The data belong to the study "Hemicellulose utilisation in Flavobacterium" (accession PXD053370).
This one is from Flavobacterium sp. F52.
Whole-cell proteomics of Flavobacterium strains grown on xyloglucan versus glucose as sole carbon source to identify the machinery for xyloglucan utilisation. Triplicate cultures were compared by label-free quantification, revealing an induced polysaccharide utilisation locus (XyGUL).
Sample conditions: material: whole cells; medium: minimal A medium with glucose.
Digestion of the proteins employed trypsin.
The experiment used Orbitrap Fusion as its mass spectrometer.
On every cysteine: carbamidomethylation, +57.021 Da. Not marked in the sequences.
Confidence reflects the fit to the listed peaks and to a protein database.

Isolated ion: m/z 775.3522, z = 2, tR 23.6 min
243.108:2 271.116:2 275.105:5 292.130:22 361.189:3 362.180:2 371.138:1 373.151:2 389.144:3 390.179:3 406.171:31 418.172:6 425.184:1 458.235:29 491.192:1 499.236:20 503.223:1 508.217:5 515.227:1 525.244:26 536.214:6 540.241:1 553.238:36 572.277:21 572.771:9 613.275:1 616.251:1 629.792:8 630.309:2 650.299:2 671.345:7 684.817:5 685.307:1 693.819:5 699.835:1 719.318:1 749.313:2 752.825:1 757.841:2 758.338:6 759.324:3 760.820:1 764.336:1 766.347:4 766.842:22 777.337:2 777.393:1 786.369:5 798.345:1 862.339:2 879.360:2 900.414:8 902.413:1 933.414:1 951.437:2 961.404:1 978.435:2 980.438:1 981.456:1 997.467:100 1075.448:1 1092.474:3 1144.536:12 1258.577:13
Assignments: int(QN) at 243.108, b(2)-NH3 at 275.105, b(2) at 292.130, b(3)-NH3 at 389.144, int(QNF) at 390.179, b(3) at 406.171, y(4) at 458.235, y(9)^2 at 499.236, a(4) at 525.244, b(4)-NH3 at 536.214, int(PNDVN) at 540.241, b(4) at 553.238, y(5) at 572.277, y(10)^2 at 572.771, y(11)^2 at 629.792, y(6) at 671.345, y(12)-H2O^2 at 684.817, y(12)-NH3^2 at 685.307, y(12)^2 at 693.819, b(6) at 764.336, parent-H2O^2 at 766.347, parent-NH3^2 at 766.842, y(7) at 786.369, b(7)-NH3 at 862.339, b(7) at 879.360, y(8) at 900.414, b(8)-NH3 at 961.404, b(8) at 978.435, y(9)-NH3 at 980.438, y(9) at 997.467, b(9)-NH3 at 1075.448, b(9) at 1092.474, y(10) at 1144.536, y(11) at 1258.577
Candidate: YQNFPNDVNPGER
Confidence: almost certain, 99%
PTMs: none | Formula: C67H96N20O23 | Share of listed intensity explained: 87% | Cleavages seen: 9 of 12 | Observed mass: 1548.690 Da | Order not fixed by the main ion series: P10-R13